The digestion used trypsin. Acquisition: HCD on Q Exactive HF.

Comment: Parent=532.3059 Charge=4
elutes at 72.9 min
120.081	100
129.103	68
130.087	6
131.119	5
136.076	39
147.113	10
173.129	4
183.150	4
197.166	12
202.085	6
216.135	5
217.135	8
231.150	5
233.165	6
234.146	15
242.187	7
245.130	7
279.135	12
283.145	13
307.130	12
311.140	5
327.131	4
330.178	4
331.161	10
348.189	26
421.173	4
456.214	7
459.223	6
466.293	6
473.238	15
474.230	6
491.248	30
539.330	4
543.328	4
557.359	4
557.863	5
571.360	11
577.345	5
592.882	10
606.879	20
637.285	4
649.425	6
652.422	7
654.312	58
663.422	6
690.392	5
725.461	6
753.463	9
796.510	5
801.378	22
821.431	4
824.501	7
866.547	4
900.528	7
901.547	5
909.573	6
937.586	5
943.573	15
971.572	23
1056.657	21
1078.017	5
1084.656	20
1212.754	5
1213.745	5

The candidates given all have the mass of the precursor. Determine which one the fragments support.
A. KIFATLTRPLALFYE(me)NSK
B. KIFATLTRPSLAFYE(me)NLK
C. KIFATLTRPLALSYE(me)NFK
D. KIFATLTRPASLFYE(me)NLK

Final answer: A, KIFATLTRPLALFYE(me)NSK. Matched b and y ions stand at 12 for A, 3 for B, 8 for C and 3 for D.

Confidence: 90%
Ion assignments: 120.081 -> imm F, 129.103 -> y1-H2O, 130.087 -> y1-NH3, 136.076 -> imm Y, 147.113 -> y1, 216.135 -> y2-H2O, 234.146 -> y2, 242.187 -> b2, 279.135 -> int YE(me)-CO, 283.145 -> int FY-CO, 307.130 -> int YE(me), 311.140 -> int FY, 330.178 -> y3-H2O, 331.161 -> y3-NH3, 348.189 -> y3, 421.173 -> int YE(me)N, 466.293 -> b8++, 473.238 -> y4-H2O, 491.248 -> y4, 543.328 -> b5-H2O, 571.360 -> b10++, 606.879 -> b11++, 637.285 -> y5-NH3, 654.312 -> y5, 663.422 -> b12++, 801.378 -> y6, 1212.754 -> b11